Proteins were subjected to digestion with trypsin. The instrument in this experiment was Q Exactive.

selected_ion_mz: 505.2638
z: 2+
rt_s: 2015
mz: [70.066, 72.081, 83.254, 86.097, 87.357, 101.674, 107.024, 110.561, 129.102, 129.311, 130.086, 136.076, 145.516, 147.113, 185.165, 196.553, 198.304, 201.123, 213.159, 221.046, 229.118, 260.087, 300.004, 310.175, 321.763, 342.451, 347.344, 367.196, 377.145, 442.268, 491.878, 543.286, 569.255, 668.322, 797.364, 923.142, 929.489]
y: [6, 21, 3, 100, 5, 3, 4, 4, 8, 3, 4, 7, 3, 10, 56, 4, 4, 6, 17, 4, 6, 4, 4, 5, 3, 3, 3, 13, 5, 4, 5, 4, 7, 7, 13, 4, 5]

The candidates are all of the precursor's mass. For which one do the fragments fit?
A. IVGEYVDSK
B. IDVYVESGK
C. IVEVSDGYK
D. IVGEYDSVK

Answer: C
A count of matched b and y ions gives 3 for A, 2 for B, 7 for C and 3 for D.

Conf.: high, 99%
Explained peaks: 72.08 is immonium V, 86.10 is immonium L/I, 129.10 is y1-H2O, 130.09 is y1-NH3, 136.08 is immonium Y, 147.11 is y1, 185.17 is a2, 201.12 is int(VE-CO), 213.16 is b2, 229.12 is int(VE), 260.09 is int(SDG), 310.18 is y2, 367.20 is y3, 569.26 is y5, 668.32 is y6, 797.36 is y7